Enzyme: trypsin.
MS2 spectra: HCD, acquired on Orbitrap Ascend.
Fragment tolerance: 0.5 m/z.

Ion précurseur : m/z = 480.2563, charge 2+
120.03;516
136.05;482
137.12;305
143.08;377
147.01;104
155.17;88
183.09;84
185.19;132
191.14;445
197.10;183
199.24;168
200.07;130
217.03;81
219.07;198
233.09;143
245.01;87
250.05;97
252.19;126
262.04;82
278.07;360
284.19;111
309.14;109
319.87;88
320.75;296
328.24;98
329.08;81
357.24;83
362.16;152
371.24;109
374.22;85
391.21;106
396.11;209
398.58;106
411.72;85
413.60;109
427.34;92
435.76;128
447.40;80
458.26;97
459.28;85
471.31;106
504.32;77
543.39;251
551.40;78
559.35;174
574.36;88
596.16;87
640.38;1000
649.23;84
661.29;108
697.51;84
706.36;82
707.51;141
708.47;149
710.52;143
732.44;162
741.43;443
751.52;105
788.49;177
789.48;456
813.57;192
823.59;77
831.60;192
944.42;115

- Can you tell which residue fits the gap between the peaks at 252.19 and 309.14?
  The step is 56.95; glycine (G) has residue mass 57.02 and matches it.

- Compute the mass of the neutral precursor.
  The m/z less the proton mass (1.00728), all multiplied by 2, is 958.498 Da.

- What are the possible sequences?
  AFTPFSGPK[Label:13C(6)15N(2)] [secure, 99%]

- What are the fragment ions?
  [(120.03, "imm F"), (155.17, "y1+"), (191.14, "a2+"), (219.07, "b2+"), (252.19, "y2+"), (309.14, "y3+"), (320.75, "y6++"), (371.24, "y7++"), (396.11, "y4+"), (471.31, "precursor-H2O++"), (543.39, "y5+"), (640.38, "y6+"), (708.47, "b7+"), (741.43, "y7+")]

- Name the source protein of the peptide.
  Xaa-Pro dipeptidase (PEPD, P12955), residues 485 to 493.

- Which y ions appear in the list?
  y1, y2, y3, y4, y5, y6 and y7.

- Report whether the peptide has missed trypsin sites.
  There are none.

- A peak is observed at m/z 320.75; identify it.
  At m/z 320.75: y6++, corresponding to the last 6 residues (PFSGPK), charge 2+.